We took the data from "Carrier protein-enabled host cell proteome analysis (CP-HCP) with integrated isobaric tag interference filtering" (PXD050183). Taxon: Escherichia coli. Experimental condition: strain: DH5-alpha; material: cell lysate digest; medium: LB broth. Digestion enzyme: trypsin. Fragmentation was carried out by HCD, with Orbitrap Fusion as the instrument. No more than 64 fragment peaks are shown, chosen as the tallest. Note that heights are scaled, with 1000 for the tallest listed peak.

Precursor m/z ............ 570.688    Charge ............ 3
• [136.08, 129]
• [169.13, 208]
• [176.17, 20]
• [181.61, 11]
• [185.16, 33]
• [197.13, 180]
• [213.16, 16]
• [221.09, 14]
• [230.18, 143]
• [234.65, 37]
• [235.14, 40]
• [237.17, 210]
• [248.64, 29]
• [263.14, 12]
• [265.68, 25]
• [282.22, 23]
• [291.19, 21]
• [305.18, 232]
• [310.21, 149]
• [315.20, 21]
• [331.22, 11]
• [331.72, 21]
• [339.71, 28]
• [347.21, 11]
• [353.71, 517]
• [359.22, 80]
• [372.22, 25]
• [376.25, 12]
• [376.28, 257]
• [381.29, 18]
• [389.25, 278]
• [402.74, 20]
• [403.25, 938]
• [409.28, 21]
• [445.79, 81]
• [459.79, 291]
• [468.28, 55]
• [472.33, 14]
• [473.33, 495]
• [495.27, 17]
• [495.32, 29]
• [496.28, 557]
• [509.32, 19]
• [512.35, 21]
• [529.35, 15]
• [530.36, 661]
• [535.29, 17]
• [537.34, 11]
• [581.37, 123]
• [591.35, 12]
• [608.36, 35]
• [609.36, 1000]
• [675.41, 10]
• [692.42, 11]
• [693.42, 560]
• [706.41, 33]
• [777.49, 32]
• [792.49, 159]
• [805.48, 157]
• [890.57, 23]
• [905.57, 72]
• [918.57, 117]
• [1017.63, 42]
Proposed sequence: (tmt)-EHIPVLVYGPK(tmt)
Confidence: 0.99
Calculated monoisotopic mass: 1709.0282 Da
Matched intensity: 89%
Bond coverage: 10 of 10
From protein: Phosphopentomutase (deoB, P0A6K8)
Position in protein: 362-372
Species: Escherichia coli
Precursor neutral mass: 1709.042 Da
Stretches of unproven order: none
Peak identities: 136.08 -> Imm-Y | 169.13 -> int. PV-28 | 185.16 -> int. VL-28 | 197.13 -> int. PV | 213.16 -> int. VL | 221.09 -> int. YG | 235.14 -> int. VY-28 | 237.17 -> y2^2 | 248.64 -> b2^2 | 263.14 -> int. VY | 265.68 -> y3^2 | 305.18 -> b3^2 | 310.21 -> int. IPV | 331.22 -> a1 | 347.21 -> y4^2 | 353.71 -> b4^2 | 359.22 -> b1 | 376.28 -> y1 | 403.25 -> b5^2 | 459.79 -> b6^2 | 468.28 -> a2 | 473.33 -> y2 | 496.28 -> b2 | 509.32 -> b7^2 | 512.35 -> y3-18 | 530.36 -> y3 | 581.37 -> a3 | 591.35 -> b3-18 | 609.36 -> b3 | 675.41 -> y4-18 | 693.42 -> y4 | 706.41 -> b4 | 777.49 -> a5 | 792.49 -> y5 | 805.48 -> b5 | 890.57 -> a6 | 905.57 -> y6 | 918.57 -> b6 | 1017.63 -> b7